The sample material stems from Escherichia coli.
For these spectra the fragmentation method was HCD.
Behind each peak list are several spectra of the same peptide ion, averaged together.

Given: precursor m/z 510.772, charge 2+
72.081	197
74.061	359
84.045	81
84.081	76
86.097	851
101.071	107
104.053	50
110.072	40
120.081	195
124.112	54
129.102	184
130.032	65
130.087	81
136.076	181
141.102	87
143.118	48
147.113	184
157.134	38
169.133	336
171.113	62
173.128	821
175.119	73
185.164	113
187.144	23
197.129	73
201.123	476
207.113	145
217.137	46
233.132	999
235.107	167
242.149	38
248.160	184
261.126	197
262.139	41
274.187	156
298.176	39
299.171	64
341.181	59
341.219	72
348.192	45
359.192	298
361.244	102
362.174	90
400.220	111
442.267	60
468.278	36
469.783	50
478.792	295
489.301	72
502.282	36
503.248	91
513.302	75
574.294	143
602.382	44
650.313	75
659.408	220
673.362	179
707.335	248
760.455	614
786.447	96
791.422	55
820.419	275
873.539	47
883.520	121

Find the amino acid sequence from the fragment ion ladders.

Charge 2+ and m/z 510.772 put the neutral mass of the precursor at 1019.529 Da.

y series, C-terminal residue first, counted from water plus a proton (19.018):
y1 147.113: +128.095 = K
y2 262.139: +115.026 = a gap consistent with D
y3 359.192: +97.053 = P
y5 503.248: +144.056 = perhaps G + S (order unknown)
y6 650.313: +147.065 = F
y7 707.335: +57.022 = G
y8 820.419: +113.084 = L/I
MH+ minus the last y ion: 200.12 = perhaps L/I + S, or T + V (order unknown)

What the steps support is [gap 200.12]LGF[gap 144.056]P[gap 115.026]K; they leave the rest open. Mass does not tell L from I, so L stands for either.

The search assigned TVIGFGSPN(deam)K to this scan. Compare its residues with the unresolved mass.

The gap of 200.12 is TV, calculated 200.116.
The gap of 144.056 is GS, calculated 144.053.
The gap of 115.026 is N(deam), calculated 115.027.
Whole peptide: calculated 1019.529 Da, measured 1019.529.

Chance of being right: 99%
Assignments: immonium L/I (86.097), a2 (173.128), b2 (201.123), a1 (74.061), y3 (359.192), y8 (820.419), y7 (707.335), immonium V (72.081), immonium F (120.081), y1 (147.113), y1-H2O (129.102), y5 (503.248), y1-NH3 (130.087), immonium K-NH3 (84.081), y6 (650.313), y3-H2O (341.181), y2 (262.139)